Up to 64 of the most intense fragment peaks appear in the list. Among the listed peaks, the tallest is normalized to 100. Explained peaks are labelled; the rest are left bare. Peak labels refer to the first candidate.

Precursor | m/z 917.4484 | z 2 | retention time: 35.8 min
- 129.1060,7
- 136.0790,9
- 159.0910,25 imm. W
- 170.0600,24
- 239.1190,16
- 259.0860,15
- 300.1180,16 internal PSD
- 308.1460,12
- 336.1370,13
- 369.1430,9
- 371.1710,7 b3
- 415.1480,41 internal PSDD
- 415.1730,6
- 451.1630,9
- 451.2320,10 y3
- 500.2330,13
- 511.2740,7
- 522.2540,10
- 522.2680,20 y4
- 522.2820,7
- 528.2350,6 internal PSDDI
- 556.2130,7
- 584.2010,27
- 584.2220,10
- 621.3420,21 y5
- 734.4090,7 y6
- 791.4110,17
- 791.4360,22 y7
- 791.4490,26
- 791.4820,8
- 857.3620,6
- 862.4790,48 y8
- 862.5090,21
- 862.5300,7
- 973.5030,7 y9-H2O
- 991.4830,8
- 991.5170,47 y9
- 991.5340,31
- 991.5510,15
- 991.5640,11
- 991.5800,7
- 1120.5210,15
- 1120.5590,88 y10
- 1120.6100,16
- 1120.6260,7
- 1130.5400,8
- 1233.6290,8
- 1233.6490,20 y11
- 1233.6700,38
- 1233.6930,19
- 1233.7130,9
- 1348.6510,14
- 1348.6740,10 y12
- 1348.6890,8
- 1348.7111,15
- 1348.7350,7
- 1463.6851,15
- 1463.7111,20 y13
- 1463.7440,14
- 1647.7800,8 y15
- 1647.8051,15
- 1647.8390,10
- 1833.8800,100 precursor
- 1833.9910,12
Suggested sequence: WPSDDIEEAGIVAREF (prob. 0.99)
Calculated monoisotopic mass: 1832.8581 Da; Precursor mass error: +13.2 ppm; Share of listed intensity explained: 47%; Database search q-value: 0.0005; Protein match: Cochlin (COCH, O43405); Residues: 277-292

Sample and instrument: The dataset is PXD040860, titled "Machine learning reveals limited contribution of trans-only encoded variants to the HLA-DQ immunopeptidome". The sample is from Homo sapiens. Recorded for this sample: run type: fraction series; strain: IHW09090; material: HLA-homozygous B lymphoblastoid cells; medium: RPMI with 15% fetal bovine serum and sodium pyruvate; extract: HLA-DQ-bound peptides (SPVL3 antibody affinity eluate); fraction: RP-HPLC fraction 25. The experiment did not involve protease digestion of the sample. Data acquired on TripleTOF 5600.